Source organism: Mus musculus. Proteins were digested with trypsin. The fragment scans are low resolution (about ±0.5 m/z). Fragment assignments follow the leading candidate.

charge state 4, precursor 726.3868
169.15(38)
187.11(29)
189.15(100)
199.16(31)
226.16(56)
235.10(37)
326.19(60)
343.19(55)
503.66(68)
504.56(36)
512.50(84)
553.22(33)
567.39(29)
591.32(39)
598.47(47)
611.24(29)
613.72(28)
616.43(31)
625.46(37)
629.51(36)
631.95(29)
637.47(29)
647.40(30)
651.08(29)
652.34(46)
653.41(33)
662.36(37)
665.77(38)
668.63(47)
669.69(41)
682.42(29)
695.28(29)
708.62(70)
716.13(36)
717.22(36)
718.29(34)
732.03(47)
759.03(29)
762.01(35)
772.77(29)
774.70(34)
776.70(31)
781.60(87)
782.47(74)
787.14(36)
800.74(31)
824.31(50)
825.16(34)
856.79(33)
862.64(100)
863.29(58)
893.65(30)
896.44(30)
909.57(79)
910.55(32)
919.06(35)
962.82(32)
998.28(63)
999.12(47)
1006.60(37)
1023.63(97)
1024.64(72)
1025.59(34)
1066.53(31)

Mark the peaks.
189.15 y2; 343.19 b2; 512.50 b8++; 652.34 b5; 668.63 b11++; 772.77 b13-H2O++; 781.60 b13++ or b6; 909.57 b7; 910.55 b7 iso1; 962.82 b16++; 998.28 b17++; 1023.63 b8; 1024.64 b8 iso1

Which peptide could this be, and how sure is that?
WRPLVEKNPQSILKPHAPTYNDEGL
Confidence: high

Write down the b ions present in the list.
b2, b5, b7, b8, b11, b16 and b17.

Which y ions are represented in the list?
y2.

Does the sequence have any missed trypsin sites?
The enzyme failed to cut after K7, giving a count of 1.